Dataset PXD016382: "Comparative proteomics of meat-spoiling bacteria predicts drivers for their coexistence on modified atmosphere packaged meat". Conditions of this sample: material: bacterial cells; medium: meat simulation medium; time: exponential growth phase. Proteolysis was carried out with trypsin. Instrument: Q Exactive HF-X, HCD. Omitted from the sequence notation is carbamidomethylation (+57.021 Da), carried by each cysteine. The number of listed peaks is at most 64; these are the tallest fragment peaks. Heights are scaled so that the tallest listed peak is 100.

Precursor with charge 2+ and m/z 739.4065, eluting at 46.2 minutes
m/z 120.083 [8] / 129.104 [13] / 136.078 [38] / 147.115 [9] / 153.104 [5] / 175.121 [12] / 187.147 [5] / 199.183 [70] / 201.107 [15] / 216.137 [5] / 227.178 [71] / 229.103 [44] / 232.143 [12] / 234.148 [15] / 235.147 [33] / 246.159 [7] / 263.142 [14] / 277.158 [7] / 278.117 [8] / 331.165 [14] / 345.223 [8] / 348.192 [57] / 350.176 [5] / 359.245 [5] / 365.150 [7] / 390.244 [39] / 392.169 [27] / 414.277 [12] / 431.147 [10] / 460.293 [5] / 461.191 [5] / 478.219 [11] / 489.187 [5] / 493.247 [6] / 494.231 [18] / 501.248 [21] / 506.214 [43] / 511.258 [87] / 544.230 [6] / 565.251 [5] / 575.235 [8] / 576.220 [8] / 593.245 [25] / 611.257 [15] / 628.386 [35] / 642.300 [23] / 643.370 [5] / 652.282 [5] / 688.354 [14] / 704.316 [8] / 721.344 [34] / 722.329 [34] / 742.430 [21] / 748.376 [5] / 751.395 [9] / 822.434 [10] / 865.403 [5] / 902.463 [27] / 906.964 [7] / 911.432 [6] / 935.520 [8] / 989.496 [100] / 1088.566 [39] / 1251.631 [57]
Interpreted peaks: 175.121 is y1 +R, 246.159 is y2 +A, 359.245 is y3 +L, 460.293 is y4 +T, 628.386 is y6 +PA, 742.430 is y7 +N, 902.463 is y8 +C, 989.496 is y9 +S, 1088.566 is y10 +V, 1251.631 is y11 +Y, 227.178 is b2 +II, 390.244 is b3 +Y, 199.183 is a2, 235.147 is int YV-CO, 263.142 is int YV, 277.158 is int IY, 350.176 is int YVS, 461.191 is int VSCN, 136.078 is immonium Y
Shortlist: {"IIYVSCNPATLAR": "99%"}
Modifications: only the fixed ones | Calculated monoisotopic mass: 1476.7759 Da | Mass error: +15.3 ppm | Intensity explained: 46% | Backbone bonds with an ion: 10 of 12 | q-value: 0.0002 | Residues the ladder does not order: P8-A9